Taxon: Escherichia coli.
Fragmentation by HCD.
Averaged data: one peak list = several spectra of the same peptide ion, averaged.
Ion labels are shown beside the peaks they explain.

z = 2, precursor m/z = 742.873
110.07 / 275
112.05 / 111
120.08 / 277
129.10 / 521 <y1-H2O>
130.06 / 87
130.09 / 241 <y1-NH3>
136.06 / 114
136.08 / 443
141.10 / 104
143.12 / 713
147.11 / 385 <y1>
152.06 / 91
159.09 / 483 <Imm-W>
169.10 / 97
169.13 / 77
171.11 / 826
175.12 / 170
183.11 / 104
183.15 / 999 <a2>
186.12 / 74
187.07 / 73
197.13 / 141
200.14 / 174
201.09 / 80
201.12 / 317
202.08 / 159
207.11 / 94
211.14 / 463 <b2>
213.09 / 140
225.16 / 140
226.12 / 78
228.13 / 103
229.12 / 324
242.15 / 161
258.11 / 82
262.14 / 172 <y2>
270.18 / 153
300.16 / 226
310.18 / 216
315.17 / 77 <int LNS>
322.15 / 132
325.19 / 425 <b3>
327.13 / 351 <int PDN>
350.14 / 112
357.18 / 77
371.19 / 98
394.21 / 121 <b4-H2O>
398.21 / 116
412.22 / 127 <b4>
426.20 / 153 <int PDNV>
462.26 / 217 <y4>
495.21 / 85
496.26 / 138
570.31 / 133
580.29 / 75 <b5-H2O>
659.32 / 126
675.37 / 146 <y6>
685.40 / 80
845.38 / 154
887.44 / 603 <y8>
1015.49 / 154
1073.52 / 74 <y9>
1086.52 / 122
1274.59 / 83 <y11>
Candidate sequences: {"PLNSWPDNVSLDK": "99%"}
PTMs: none
Calculated mass: 1483.7307 Da
Share of listed intensity explained: 42%
Protein's organism: Escherichia coli